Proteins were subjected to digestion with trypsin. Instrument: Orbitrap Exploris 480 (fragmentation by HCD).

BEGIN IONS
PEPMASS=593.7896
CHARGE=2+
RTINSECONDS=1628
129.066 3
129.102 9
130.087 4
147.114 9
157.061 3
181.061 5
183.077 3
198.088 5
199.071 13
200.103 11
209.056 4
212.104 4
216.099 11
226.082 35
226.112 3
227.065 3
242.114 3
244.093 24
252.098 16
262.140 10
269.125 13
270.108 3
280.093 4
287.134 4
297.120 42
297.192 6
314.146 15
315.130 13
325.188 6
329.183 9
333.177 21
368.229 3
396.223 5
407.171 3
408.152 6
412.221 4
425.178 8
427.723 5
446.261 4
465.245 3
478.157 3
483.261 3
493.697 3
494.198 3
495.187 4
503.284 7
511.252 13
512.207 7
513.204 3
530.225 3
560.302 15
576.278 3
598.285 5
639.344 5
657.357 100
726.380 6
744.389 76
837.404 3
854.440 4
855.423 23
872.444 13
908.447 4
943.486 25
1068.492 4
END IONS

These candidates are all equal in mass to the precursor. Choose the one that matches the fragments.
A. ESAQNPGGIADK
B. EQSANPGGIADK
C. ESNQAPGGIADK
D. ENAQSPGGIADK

D, that is, ENAQSPGGIADK. The b and y ion matches total 9 for A, 10 for B, 9 for C and 14 for D.

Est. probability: 99%
What each peak is:
147.114: y1
262.140: y2
333.177: y3
446.261: y4
503.284: y5
560.302: y6
657.357: y7
329.183: y7^2
744.389: y8
872.444: y9
943.486: y10
244.093: b2
315.130: b3
530.225: b5
129.102: y1-H2O
130.087: y1-NH3
639.344: y7-H2O
726.380: y8-H2O
854.440: y9-H2O
855.423: y9-NH3
427.723: y9-H2O^2
226.082: b2-H2O
227.065: b2-NH3
297.120: b3-H2O
425.178: b4-H2O
512.207: b5-H2O
216.099: a2
287.134: a3
200.103: int. AQ
212.104: int. PGG
242.114: int. SPG
314.146: int. NAQ
325.188: int. PGGI
396.223: int. PGGIA
511.252: int. PGGIAD